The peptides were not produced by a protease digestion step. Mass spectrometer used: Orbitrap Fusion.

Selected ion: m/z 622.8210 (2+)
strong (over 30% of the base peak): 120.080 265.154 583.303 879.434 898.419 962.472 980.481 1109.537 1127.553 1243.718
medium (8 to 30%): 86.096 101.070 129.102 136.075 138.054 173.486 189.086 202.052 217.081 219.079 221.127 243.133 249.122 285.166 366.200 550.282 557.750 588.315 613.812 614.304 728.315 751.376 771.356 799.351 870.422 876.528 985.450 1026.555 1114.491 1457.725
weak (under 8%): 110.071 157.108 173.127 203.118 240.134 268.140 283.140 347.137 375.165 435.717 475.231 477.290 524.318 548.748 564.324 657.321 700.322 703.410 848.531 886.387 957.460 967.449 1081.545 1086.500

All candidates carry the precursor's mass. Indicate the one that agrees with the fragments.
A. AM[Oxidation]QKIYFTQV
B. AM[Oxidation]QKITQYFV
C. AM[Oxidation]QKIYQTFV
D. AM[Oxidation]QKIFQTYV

Selected: C, AM[Oxidation]QKIYQTFV.

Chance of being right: 0.99
Labelled peaks: 265.154 -> y2 | 366.200 -> y3 | 657.321 -> y5 | 1026.555 -> y8 | 219.079 -> b2 | 347.137 -> b3 | 475.231 -> b4 | 588.315 -> b5 | 751.376 -> b6 | 879.434 -> b7 | 980.481 -> b8 | 1127.553 -> b9 | 283.140 -> b3-64 | 524.318 -> b5-64 | 962.472 -> b8-18 | 1109.537 -> b9-18 | 613.812 -> p-18^2 | 614.304 -> p-17^2 | 221.127 -> TF-28 internal | 249.122 -> TF internal | 86.096 -> imm(L/I) | 101.070 -> imm(Q) | 120.080 -> imm(F) | 136.075 -> imm(Y)